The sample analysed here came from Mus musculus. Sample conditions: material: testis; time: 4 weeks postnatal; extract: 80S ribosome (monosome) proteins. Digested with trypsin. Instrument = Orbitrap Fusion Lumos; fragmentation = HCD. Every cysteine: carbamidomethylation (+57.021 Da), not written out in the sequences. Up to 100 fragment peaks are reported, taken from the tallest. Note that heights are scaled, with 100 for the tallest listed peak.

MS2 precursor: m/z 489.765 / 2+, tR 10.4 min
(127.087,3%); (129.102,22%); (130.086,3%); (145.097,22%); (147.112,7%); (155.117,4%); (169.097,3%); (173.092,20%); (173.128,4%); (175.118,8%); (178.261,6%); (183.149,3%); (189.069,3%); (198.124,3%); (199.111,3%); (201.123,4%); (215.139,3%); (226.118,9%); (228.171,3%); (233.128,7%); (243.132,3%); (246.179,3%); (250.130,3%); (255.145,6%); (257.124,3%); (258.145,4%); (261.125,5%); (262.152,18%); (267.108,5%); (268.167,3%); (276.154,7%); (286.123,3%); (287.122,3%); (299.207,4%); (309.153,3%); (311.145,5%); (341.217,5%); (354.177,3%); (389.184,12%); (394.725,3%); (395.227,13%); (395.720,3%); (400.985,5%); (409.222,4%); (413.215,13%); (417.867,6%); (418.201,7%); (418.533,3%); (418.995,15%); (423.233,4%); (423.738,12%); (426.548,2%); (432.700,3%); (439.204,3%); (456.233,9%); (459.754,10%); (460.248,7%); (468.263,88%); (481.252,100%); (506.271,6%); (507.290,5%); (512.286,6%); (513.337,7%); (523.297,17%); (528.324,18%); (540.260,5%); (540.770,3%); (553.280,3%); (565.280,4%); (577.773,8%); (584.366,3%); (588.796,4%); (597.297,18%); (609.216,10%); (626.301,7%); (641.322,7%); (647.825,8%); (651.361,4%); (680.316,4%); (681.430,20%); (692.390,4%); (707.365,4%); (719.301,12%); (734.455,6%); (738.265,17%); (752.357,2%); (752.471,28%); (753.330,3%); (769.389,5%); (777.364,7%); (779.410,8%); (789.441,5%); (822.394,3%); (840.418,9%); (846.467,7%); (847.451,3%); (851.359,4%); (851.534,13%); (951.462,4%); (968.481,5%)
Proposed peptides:
1. [Carbamyl]-RQQPPGPR (confidence 0.70)
Ions assigned: 175.118: y1 | 255.145: y2-NH3 | 262.152: y5²⁺ | 311.145: b2-NH3 | 354.177: b6²⁺ | 409.222: y4-NH3 | 439.204: b3-NH3 | 456.233: b3 | 481.252: p-NH3²⁺ | 506.271: y5-NH3 | 523.297: y5 | 553.280: b4 | 651.361: y6 | 707.365: b6 | 779.410: y7